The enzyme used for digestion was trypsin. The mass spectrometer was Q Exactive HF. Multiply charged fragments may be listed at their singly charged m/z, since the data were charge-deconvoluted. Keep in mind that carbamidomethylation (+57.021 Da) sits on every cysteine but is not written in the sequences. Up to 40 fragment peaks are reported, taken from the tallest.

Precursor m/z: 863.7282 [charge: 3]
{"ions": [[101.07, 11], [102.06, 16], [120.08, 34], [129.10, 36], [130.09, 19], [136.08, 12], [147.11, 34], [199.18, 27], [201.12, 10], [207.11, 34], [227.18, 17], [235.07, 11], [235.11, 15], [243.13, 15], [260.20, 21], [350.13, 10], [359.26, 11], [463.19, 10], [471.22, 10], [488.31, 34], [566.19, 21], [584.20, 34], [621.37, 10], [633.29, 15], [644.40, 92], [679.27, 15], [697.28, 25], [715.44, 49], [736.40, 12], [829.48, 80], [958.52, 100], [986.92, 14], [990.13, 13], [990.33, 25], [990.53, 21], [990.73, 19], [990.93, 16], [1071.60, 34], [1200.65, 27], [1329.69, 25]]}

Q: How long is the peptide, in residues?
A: Residues: 23.

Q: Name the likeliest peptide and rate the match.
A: SFDSM(+15.99)ISTNCTEELENAGVEVLK [very strong, 99%]

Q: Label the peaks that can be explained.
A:
Imm-E 102.06
Imm-F 120.08
y1-H2O 129.10
y1-NH3 130.09
y1 147.11
internal-IS 201.12
a2 207.11
internal-SM(+15.99) 235.07
b2 235.11
internal-EL 243.13
y2 260.20
b3 350.13
y3 359.26
internal-DSM(+15.99)I 463.19
y4 488.31
b5-H2O 566.19
b5 584.20
b6-CH4SO 633.29
y6 644.40
b6-H2O 679.27
b6 697.28
y7 715.44
y8 829.48
y9 958.52
y10 1071.60
y11 1200.65
y12 1329.69

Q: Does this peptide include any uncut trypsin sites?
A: It has none.

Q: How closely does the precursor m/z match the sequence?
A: The error is +0.2 ppm, given a calculated m/z of 863.7280.

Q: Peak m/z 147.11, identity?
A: That peak, m/z 147.11, is y1: the last residue (K), charge 1+.